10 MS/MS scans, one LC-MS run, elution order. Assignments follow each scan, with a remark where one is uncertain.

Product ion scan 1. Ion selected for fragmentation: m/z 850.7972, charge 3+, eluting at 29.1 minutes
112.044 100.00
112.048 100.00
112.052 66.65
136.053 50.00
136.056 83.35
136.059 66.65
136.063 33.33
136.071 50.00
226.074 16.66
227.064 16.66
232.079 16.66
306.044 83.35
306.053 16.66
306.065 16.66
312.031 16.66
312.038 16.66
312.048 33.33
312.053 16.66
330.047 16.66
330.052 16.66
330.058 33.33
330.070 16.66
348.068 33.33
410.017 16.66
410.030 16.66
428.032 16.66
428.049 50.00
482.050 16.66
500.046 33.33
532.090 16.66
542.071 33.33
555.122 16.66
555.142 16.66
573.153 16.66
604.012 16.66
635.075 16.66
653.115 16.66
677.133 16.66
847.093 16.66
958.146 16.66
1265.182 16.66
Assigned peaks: no ion series assigned
Likeliest peptide: no reliable match
Observed mass: 2549.370 Da

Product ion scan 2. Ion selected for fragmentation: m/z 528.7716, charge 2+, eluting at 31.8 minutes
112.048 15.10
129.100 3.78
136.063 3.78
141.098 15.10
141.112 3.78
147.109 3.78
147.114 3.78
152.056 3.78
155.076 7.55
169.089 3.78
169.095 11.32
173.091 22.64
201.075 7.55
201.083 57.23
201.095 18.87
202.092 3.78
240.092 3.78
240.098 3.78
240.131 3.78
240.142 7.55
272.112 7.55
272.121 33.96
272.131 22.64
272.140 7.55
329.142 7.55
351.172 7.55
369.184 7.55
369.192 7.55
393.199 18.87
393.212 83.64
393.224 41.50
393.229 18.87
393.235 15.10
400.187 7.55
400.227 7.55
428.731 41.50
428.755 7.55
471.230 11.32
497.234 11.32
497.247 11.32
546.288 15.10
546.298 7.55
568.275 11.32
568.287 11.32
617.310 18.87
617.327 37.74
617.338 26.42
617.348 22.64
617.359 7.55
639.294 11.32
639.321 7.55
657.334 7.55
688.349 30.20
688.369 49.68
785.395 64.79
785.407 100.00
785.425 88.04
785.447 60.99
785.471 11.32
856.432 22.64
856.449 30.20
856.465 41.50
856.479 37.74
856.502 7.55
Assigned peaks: no ion series assigned
Likeliest peptide: no peptide assigned
Observed mass: 1055.529 Da

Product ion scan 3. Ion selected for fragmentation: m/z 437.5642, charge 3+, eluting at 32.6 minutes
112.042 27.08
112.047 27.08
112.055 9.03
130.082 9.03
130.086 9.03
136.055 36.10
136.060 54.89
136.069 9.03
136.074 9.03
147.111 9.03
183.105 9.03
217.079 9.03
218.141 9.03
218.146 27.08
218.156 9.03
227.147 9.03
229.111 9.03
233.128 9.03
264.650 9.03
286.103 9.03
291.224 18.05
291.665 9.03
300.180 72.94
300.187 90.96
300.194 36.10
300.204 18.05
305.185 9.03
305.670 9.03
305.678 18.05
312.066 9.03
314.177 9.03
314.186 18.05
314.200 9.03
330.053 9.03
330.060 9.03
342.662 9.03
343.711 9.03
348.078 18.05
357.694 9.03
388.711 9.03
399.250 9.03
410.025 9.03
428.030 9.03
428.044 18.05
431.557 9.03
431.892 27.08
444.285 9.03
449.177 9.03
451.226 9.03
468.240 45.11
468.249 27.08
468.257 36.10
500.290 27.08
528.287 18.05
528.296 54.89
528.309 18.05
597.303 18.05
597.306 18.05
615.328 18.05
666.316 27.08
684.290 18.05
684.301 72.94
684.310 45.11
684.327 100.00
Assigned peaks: no ion series assigned
Likeliest peptide: unassigned
Observed mass: 1309.671 Da

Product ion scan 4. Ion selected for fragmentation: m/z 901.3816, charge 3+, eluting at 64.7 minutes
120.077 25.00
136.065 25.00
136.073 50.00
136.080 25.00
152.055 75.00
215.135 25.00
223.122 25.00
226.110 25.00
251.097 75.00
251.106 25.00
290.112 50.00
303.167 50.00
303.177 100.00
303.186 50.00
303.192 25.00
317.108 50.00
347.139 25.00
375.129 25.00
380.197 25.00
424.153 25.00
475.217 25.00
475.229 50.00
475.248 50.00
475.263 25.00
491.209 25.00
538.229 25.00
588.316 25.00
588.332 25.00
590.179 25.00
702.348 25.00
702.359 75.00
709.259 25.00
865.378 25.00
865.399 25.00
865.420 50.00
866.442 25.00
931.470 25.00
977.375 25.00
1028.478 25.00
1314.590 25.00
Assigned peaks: 303.177 [y2 +QR], 475.229 [y4 +GD], 588.316 [y5 +I], 702.348 [y6 +N], 865.420 [y7 +Y], 1028.478 [y8 +Y], 1314.590 [y12], 317.108 [internal SGGD], 136.073 [imm Y]
Likeliest peptide: NGYDDETEVDYSGGDGYYNIGDQR
Probability correct: 90%
Mass error: +20.0 ppm
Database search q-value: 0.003
Protein match: Kinesin associated protein (KAP, Q5G8B9)
Protein positions: 780-803
Species: Chlamydomonas reinhardtii
Observed mass: 2701.123 Da
Order not fixed by the main ion series: N1-S12, G13-G16, G21-D22, Q23-R24

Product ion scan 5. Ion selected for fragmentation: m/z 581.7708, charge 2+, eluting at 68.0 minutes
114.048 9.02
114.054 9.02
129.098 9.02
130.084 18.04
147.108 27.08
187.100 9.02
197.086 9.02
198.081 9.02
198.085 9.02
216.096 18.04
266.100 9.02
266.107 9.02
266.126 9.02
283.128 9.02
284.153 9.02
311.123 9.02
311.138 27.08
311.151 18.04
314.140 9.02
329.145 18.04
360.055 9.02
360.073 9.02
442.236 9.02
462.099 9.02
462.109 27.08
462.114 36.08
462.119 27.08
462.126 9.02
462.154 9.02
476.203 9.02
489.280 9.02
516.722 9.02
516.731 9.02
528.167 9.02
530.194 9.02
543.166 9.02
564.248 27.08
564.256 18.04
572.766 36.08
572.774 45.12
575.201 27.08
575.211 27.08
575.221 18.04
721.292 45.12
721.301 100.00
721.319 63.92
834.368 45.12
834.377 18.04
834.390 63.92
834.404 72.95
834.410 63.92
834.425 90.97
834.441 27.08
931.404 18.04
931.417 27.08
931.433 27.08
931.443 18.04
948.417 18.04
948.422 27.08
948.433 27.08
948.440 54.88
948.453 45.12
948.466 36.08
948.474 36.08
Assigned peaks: 283.128 [y5^2+], 721.319 [y7 +GV], 834.410 [y8 +L], 948.453 [y9 +N], 329.145 [b3 +DVN], 442.236 [b4 +L], 931.433 [y9-NH3], 311.138 [b3-H2O], 572.774 [precursor-H2O^2+]
Likeliest peptide: DVNLGVDMGSR
Probability correct: 40%
Other contenders: something unlisted (prob. 60%)
Observed mass: 1161.527 Da

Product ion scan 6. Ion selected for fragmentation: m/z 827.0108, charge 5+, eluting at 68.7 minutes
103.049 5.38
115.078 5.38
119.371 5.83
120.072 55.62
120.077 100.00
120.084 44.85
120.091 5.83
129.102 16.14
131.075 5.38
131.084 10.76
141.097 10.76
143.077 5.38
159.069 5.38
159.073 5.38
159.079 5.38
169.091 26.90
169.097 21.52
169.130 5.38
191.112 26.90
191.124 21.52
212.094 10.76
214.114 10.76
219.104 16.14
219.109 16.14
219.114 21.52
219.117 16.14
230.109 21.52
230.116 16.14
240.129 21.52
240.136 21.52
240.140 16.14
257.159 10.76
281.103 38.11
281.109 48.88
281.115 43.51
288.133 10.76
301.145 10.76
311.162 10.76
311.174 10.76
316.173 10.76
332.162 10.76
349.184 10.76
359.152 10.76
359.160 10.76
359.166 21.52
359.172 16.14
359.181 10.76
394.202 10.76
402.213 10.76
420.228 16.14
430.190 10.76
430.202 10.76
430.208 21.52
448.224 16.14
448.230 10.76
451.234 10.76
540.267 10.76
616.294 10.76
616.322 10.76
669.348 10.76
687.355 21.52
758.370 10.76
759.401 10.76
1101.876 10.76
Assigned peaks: no ion series assigned
Likeliest peptide: unknown
Observed mass: 4130.018 Da

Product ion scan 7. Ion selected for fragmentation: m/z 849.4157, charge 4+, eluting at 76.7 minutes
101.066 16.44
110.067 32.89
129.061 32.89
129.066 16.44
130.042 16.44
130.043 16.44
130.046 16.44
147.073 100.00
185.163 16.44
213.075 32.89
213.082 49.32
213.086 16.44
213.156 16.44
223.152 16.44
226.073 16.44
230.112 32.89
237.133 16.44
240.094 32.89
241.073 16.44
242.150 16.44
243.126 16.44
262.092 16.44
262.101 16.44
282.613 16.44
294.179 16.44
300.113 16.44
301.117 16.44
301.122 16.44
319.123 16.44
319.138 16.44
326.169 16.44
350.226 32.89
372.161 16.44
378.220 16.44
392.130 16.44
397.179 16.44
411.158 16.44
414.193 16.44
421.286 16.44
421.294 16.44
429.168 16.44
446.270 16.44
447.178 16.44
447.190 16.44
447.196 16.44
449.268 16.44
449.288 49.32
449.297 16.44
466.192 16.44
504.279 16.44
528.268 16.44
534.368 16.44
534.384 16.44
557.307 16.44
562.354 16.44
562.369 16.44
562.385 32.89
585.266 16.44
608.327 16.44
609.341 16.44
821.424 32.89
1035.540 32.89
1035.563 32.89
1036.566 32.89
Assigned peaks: no ion series assigned
Likeliest peptide: unknown
Observed mass: 3393.634 Da

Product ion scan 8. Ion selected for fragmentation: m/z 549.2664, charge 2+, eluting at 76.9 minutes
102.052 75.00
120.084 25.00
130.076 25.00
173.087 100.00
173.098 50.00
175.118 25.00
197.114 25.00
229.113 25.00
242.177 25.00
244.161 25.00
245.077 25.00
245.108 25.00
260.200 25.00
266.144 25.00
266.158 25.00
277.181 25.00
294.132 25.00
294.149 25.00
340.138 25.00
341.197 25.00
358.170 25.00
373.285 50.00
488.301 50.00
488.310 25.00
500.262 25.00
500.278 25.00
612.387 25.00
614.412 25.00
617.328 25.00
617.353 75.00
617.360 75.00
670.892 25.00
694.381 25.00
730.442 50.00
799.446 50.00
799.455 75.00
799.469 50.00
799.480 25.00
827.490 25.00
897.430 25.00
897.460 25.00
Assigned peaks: 260.200 [y2 +LK], 373.285 [y3 +L], 488.310 [y4 +D], 617.353 [y5 +E], 730.442 [y6 +L], 897.430 [y7 +S[+79.9663]], 799.455 [y7-H3PO4], 500.278 [precursor-H3PO4^2+]
Likeliest peptide: AES[+79.9663]LEDLLK
Probability correct: 90%
Mass error: +11.8 ppm
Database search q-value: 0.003
Protein match: Phosphoglycerate dehydrogenase (CHLRE_07g344400v5, A0A2K3DKV5)
Protein positions: 277-285
Species: Chlamydomonas reinhardtii
Observed mass: 1096.518 Da
Order not fixed by the main ion series: A1-E2, L8-K9

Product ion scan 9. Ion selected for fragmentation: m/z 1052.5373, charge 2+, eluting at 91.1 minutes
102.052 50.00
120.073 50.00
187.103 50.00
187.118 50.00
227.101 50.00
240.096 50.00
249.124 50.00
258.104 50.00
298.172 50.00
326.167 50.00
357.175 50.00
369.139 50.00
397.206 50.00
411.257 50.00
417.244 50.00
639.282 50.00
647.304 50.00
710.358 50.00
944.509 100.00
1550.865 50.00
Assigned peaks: no ion series assigned
Likeliest peptide: no confident match
Observed mass: 2103.060 Da

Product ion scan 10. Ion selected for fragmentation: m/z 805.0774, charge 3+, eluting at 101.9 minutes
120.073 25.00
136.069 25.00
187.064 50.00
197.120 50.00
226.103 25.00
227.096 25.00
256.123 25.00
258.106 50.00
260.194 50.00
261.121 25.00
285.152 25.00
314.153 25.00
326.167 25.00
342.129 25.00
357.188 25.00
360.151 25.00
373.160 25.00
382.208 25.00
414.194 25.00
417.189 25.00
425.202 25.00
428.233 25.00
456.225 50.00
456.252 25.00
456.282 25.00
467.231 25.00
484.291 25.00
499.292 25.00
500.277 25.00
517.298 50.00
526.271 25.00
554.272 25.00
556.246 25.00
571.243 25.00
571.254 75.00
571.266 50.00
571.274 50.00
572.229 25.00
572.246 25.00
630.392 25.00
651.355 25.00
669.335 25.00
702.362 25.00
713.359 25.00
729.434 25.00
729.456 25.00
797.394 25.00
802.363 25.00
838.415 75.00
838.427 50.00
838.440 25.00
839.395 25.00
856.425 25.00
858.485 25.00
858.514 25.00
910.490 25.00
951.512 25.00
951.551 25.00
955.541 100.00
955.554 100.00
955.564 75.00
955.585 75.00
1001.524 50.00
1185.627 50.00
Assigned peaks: no ion series assigned
Likeliest peptide: unknown
Observed mass: 2412.210 Da

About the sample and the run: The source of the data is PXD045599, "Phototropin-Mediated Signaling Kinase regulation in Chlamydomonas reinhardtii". The sample analysed here came from Chlamydomonas reinhardtii. Phosphoproteomics of Chlamydomonas reinhardtii wild type and phototropin mutant cells to find kinases in the phototropin signaling pathway. Cells were dark acclimated and then exposed to blue light. The peptides result from digestion with trypsin. Data acquired on TripleTOF 5600.